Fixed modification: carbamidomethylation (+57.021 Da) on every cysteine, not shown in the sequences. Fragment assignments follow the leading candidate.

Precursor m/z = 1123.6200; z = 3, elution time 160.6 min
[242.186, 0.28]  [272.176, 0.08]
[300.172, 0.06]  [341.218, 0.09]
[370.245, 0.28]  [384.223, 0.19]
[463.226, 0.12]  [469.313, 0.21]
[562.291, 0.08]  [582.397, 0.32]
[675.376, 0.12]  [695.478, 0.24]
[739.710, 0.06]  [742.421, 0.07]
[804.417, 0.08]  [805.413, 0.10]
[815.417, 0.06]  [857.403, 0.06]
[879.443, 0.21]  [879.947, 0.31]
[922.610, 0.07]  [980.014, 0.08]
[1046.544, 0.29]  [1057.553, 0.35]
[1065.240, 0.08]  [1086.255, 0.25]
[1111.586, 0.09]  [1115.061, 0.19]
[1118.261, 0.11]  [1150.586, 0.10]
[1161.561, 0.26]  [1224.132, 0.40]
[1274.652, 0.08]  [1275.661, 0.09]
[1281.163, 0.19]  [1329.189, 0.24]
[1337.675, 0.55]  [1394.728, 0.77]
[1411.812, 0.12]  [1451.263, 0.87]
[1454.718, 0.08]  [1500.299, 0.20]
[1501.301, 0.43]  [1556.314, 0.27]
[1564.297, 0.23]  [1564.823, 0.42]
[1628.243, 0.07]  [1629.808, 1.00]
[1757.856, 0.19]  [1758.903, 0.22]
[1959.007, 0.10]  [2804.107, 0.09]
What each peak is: y5 (463.226); y6 +V (562.291); y7 +I (675.376); y8 +E (804.417); y10 +EI (1046.544); y11 +D (1161.561); y12 +I (1274.652); y15 +PEE (1629.808); y16^2+ +K (879.443); y20^2+ (1057.553); y21^2+ +D (1115.061); y22^2+ +A (1150.586); y23^2+ +F (1224.132); y25^2+ +NL (1337.675); y28^2+ +VLI (1500.299); b2 +IK (242.186); b3 +Q (370.245); b4 +V (469.313); b5 +L (582.397); b6 +I (695.478); b8 +NL (922.610); b13 (1411.812); y25-NH3^2+ (1329.189); internal QVL (341.218); y16^2+ iso1 (879.947); y12 iso1 (1275.661)
Likeliest peptide: IKQVLINLFADGVSIKPEEIDEIEIVGGSSR (firm)
Modified residues: none; Formula: C150H250N38O49; Precursor error: +4.2 ppm; Explained intensity: 55%; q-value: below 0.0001; Neutral mass: 3367.838 Da; Order not shown by the fragments: I1-K2, N7-L8, G12-V13, S14-I15, P17-E19, E22-I23, G27-R31

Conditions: Sampled organism(s): Caenorhabditis elegans. The study asks whether mild iron depletion, through frataxin silencing or the iron chelator bipyridine, protects C. elegans against hypoxia-, age- and proteotoxicity-induced neuromuscular decline, possibly by counteracting ferroptosis. Proteomics of worm lysates was used to examine the mechanism. Experimental condition: material: whole worms; extract: tryptic digest of worm lysate. Digest: trypsin. Which instrument? Q Exactive.